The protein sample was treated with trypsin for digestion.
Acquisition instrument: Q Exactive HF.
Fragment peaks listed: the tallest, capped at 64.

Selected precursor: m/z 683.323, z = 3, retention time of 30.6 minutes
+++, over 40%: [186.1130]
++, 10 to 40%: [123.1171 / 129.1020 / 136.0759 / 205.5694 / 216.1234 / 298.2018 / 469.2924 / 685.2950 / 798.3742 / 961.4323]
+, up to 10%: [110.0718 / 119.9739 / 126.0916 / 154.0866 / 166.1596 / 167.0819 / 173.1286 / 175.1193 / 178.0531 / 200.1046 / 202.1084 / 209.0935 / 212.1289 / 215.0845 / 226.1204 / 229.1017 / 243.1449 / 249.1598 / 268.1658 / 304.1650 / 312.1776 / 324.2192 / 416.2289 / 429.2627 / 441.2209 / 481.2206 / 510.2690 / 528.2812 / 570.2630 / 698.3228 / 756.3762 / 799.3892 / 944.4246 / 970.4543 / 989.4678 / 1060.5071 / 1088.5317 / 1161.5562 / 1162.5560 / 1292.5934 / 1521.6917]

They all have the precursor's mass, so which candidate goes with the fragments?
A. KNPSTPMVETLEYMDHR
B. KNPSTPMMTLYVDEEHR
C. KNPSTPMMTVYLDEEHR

Pick C, KNPSTPMMTVYLDEEHR. For the b and y ions, the match counts are 6 for A, 11 for B and 14 for C.

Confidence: very strong, 99%
Annotated peaks: 110.0718 (imm. H), 136.0759 (imm. Y), 175.1193 (y1), 226.1204 (b2-NH3), 243.1449 (b2), 304.1650 (b6-H2O++), 312.1776 (y2), 441.2209 (y3), 481.2206 (y7++), 510.2690 (b5-H2O), 528.2812 (b5), 570.2630 (y4), 685.2950 (y5), 756.3762 (b7), 798.3742 (y6), 961.4323 (y7), 970.4543 (b9-H2O), 1060.5071 (y8), 1161.5562 (y9), 1162.5560 (y9 M+1), 1292.5934 (y10)